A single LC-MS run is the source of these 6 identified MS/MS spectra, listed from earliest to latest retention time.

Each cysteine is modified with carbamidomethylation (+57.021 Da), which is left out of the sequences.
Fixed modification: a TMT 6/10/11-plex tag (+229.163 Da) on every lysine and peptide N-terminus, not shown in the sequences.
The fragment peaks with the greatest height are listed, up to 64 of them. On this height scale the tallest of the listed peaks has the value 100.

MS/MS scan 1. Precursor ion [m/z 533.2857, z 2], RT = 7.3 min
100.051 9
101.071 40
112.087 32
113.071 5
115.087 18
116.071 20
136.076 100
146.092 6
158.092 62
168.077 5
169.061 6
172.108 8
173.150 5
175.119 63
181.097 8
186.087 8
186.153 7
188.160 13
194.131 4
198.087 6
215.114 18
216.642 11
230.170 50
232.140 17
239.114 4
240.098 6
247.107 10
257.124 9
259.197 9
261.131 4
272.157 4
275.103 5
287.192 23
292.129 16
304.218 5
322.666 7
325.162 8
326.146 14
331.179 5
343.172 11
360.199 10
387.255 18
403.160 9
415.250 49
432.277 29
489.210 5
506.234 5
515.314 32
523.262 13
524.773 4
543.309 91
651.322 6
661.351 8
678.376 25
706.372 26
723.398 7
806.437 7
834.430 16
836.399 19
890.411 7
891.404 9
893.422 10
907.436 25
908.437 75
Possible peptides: {"GQQYQGR": "confident, 99%"}
Intensity explained: 65% | Protein: Prothrombin (F2, P00734) | Taxon: Homo sapiens | Neutral mass: 1064.557 Da
Peaks accounted for: Imm-Q = 101.07, Imm-R-NH3 = 112.09, Imm-Y = 136.08, y1-NH3 = 158.09, y1 = 175.12, int QG = 186.09, y2-NH3 = 215.11, tag ion = 230.17, y2 = 232.14, int QQ = 257.12, a1 = 259.20, b1 = 287.19, int QY = 292.13, y3-NH3 = 343.17, y3 = 360.20, a2 = 387.26, b2 = 415.25, y4-NH3 = 506.23, a3 = 515.31, y4 = 523.26, precursor-NH3++ = 524.77, b3 = 543.31, y5 = 651.32, a4 = 678.38, b4 = 706.37, a5 = 806.44, b5 = 834.43

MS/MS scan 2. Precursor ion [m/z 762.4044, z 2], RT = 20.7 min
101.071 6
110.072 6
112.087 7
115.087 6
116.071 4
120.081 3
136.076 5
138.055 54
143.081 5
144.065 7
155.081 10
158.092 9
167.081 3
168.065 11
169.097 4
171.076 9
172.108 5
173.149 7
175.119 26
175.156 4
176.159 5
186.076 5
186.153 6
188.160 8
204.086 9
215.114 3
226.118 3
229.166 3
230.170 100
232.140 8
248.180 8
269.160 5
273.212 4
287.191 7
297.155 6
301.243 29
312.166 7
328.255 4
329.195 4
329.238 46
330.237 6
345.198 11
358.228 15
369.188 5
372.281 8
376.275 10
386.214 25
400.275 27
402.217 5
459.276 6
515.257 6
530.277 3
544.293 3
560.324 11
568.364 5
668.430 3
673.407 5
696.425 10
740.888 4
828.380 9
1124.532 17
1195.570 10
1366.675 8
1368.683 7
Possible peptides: {"VAPAQPSEEGPGR": "confident, 99%"}
Intensity explained: 56% | Protein: Eukaryotic translation initiation factor 4B (EIF4B, P23588) | Taxon: Homo sapiens | Neutral mass: 1522.794 Da
Peaks accounted for: Imm-Q = 101.07, Imm-R-NH3 = 112.09, y1-NH3 = 158.09, y1 = 175.12, y2-NH3 = 215.11, tag ion = 230.17, y2 = 232.14, int PAQ = 297.16, a1 = 301.24, y3-NH3 = 312.17, y3 = 329.20, b1 = 329.24, y4-NH3 = 369.19, a2 = 372.28, y4 = 386.21, b2 = 400.28, y5 = 515.26, b4 = 568.36, a5 = 668.43, b5 = 696.43, y8 = 828.38, y11 = 1124.53, y12 = 1195.57

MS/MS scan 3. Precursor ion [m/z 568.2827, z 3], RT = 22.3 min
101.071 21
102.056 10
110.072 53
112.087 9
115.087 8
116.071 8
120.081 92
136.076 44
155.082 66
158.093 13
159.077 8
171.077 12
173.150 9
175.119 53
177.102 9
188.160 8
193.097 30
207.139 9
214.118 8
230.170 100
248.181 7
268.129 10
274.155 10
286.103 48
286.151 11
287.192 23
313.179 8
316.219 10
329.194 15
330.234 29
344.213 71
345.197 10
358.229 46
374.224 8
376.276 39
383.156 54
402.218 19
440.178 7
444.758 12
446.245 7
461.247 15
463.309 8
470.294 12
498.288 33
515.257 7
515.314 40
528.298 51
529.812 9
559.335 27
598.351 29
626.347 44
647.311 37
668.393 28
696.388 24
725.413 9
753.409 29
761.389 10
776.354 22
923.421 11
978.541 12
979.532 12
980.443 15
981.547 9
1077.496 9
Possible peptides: {"GGPGQPGFEGEQGTR": "confident, 99%"}
Intensity explained: 41% | Protein: Collagen alpha-3(VI) chain (COL6A3, P12111) | Taxon: Homo sapiens | Neutral mass: 1701.826 Da
Peaks accounted for: Imm-Q = 101.07, Imm-E = 102.06, Imm-R-NH3 = 112.09, Imm-F = 120.08, y1-NH3 = 158.09, y1 = 175.12, tag ion = 230.17, b1 = 287.19, a2 = 316.22, b2 = 344.21, y4 = 461.25, a4 = 470.29, b4 = 498.29, a5 = 598.35, b5 = 626.35, y6 = 647.31, y7 = 776.35, y8 = 923.42, y9 = 980.44, y10 = 1077.50

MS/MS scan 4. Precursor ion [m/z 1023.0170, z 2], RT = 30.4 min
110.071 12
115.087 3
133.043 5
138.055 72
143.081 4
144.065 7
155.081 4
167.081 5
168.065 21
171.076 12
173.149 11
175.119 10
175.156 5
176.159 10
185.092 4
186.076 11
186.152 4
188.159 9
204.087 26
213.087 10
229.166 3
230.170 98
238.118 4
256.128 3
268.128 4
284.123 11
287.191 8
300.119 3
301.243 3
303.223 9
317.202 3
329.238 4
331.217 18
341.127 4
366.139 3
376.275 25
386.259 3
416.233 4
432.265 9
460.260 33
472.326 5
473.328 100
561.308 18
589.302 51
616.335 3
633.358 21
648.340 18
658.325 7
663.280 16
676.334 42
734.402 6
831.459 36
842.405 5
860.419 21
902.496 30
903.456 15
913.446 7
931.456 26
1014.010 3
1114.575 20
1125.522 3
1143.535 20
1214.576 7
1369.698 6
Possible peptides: {"TEESPSAPDAPTCPK": "confident, 99%"}
Intensity explained: 71% | Protein: Procollagen C-endopeptidase enhancer 1 (PCOLCE, Q15113) | Taxon: Homo sapiens | Neutral mass: 2044.019 Da
Peaks accounted for: Imm-C(cam) = 133.04, int SP-H2O = 167.08, int SP = 185.09, int PD = 213.09, tag ion = 230.17, int PSA-H2O = 238.12, int PSA = 256.13, int APD = 284.12, a1 = 303.22, b1 = 331.22, y1 = 376.28, a2 = 432.27, b2 = 460.26, y2 = 473.33, a3 = 561.31, b3 = 589.30, y3-NH3 = 616.34, y3 = 633.36, a4 = 648.34, b4-H2O = 658.33, b4 = 676.33, y4 = 734.40, y5 = 831.46, b6-H2O = 842.41, b6 = 860.42, y6 = 902.50, a7 = 903.46, b7-H2O = 913.45, b7 = 931.46, precursor-H2O++ = 1014.01, y8 = 1114.58, b9-H2O = 1125.52, b9 = 1143.54, b10 = 1214.58, y11 = 1369.70

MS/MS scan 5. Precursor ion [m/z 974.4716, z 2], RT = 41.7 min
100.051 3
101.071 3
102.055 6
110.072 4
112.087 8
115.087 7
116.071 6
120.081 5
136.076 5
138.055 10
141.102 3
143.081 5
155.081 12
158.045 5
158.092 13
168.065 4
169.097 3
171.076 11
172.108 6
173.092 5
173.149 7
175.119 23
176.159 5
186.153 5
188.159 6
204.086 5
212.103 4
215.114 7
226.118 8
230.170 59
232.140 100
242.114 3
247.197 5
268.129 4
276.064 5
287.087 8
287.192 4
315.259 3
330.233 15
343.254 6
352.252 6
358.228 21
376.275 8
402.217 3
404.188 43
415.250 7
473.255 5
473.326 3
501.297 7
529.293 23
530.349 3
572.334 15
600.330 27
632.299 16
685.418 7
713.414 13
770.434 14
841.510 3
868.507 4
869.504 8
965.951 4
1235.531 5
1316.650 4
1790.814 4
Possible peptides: {"QGNAIGVTACDIDGDGR": "confident, 99%"}
Intensity explained: 71% | Protein: Cartilage acidic protein 1 (CRTAC1, Q9NQ79) | Taxon: Homo sapiens | Neutral mass: 1946.929 Da
Peaks accounted for: Imm-Q = 101.07, Imm-R-NH3 = 112.09, int TA-H2O = 155.08, y1-NH3 = 158.09, int TA = 173.09, y1 = 175.12, y2-NH3 = 215.11, tag ion = 230.17, y2 = 232.14, int CD = 276.06, a1 = 330.23, b1 = 358.23, y4 = 404.19, b2 = 415.25, a3 = 501.30, b3 = 529.29, a4 = 572.33, b4 = 600.33, y6 = 632.30, a5 = 685.42, b5 = 713.41, b6 = 770.43, a7 = 841.51, b7 = 869.50, precursor-NH3++ = 965.95, y12 = 1235.53, b11 = 1316.65

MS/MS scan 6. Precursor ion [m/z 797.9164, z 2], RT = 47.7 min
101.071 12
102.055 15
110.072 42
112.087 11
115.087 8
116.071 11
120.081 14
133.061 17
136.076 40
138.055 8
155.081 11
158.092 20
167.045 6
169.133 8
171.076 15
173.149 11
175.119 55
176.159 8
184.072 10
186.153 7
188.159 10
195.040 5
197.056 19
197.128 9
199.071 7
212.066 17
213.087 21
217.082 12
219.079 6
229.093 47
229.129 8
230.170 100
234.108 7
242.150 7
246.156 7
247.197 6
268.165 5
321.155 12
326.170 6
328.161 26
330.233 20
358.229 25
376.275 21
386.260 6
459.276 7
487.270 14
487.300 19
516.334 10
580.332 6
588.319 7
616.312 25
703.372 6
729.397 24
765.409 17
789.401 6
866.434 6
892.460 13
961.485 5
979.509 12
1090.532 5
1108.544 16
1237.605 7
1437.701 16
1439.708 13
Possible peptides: {"QEELYSELQAR": "confident, 99%"}
Intensity explained: 49% | Protein: Plectin (PLEC, Q15149) | Taxon: Homo sapiens | Neutral mass: 1593.818 Da
Peaks accounted for: Imm-Q = 101.07, Imm-E = 102.06, Imm-R-NH3 = 112.09, Imm-Y = 136.08, y1-NH3 = 158.09, y1 = 175.12, y2-NH3 = 229.13, tag ion = 230.17, y2 = 246.16, a1 = 330.23, b1 = 358.23, a2 = 459.28, b2 = 487.27, y4 = 487.30, a3 = 588.32, b3 = 616.31, y6 = 703.37, b4 = 729.40, precursor-NH3++ = 789.40, y7 = 866.43, b5 = 892.46, b6-H2O = 961.49, b7-H2O = 1090.53, b7 = 1108.54, y10 = 1237.61

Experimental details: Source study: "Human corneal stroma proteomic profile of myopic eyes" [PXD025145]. Sample organism: Homo sapiens. Conditions of this sample: run type: fraction series; material: corneal stroma tissue (surgical lenticule); clinical group: myopia; tmt channels: low myopia (3 pools) and high myopia (3 pools); fraction: fraction 2. Peptides were produced with trypsin as the protease. Acquisition details: instrument Q Exactive, fragmentation HCD.